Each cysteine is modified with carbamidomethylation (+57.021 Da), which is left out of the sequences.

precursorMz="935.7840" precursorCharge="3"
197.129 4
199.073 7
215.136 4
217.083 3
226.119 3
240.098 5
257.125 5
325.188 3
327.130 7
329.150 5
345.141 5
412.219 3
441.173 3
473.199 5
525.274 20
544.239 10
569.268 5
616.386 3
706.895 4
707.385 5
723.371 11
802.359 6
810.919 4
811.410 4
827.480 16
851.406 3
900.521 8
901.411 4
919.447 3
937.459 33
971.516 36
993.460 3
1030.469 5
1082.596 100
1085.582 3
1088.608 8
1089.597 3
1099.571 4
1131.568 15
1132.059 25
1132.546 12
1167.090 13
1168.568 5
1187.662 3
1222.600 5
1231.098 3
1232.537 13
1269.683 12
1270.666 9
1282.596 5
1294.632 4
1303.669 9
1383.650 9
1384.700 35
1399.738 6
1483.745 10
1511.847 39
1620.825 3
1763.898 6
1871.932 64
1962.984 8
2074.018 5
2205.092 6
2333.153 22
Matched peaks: 199.073 (b2-H2O); 217.083 (b2); 257.125 (int QAG); 327.130 (b3-H2O); 345.141 (b3); 473.199 (b4); 544.239 (b5); 616.386 (y5); 810.919 (y14++); 937.459 (y17-H2O++); 971.516 (y8); 1099.571 (y9); 1131.568 (y21++); 1167.090 (y22++); 1222.600 (y23-NH3++); 1231.098 (y23++); 1269.683 (y11); 1384.700 (y12); 1620.825 (y14); 1962.984 (y18); 2074.018 (y19-NH3); 2205.092 (y20); 2333.153 (y22)
First choice: DTQQAGNQAEAAHVN[Deamidated]GLQPEELSQLR
Posterior probability: 90%
PTMs: deamidation on N15
Formula: C115H185N37O45
Mass error: -0.8 ppm
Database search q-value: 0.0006
Source protein: General vesicular transport factor p115 (uso1, Q7ZW40)
Order not fixed by the main ion series: D1-T2, N7-Q8, A9-A12, H13-V14, G16-L17, P19-E21, L22-R26

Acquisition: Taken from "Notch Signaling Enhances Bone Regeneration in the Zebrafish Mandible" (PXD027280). This one is from Danio rerio. Experimental condition: material: regenerating mandible tissue. Protease: trypsin. Instrument: Q Exactive HF. Note that fragments of known charge are reported as if singly charged.